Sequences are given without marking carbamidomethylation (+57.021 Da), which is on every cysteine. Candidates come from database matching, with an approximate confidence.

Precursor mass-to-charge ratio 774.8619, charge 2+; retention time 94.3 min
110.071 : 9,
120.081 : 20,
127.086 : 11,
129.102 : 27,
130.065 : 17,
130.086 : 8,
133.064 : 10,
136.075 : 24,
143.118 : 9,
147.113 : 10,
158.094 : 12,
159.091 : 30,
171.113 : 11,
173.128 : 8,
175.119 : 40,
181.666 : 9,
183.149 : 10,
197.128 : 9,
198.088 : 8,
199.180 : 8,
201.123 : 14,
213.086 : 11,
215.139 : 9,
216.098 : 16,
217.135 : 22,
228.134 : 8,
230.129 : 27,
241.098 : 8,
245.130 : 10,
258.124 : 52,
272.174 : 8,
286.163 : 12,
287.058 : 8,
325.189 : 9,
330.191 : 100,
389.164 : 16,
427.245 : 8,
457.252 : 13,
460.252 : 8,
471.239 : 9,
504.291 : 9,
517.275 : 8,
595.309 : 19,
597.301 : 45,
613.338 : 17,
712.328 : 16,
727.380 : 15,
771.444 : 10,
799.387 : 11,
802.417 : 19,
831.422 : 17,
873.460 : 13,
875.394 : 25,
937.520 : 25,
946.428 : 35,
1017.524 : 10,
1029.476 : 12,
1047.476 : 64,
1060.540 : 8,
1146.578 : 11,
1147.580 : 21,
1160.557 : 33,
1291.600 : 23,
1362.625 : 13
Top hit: WAMLTAYDYSTAR - 99%
PTMs: none
Molecular formula: C70H101N17O21S
Precursor mass error: +0.9 ppm
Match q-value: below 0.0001
Protein: 3-methyl-2-oxobutanoate hydroxymethyltransferase (panB, P9WIL7)
Protein positions: 36-48
Protein's organism: Mycobacterium tuberculosis
Precursor neutral mass: 1547.709 Da
Order not fixed by the main ion series: Y9-A12
Peak assignments: y1 at 175.12, y5 at 597.30, y6 at 712.33, y7 at 875.39, y8 at 946.43, y9 at 1047.48, y10 at 1160.56, y11 at 1291.60, y12 at 1362.63, b2 at 258.12, b3 at 389.16, y1-NH3 at 158.09, y9-H2O at 1029.48, a2 at 230.13, internal LT-H2O at 197.13, internal LT at 215.14, internal ML at 245.13, immonium Y at 136.08, immonium W at 159.09

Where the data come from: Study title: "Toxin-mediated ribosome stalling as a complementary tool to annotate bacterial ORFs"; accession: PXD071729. Species sampled: Mycobacterium tuberculosis H37Rv. Digested with trypsin. Recorded on Orbitrap Eclipse.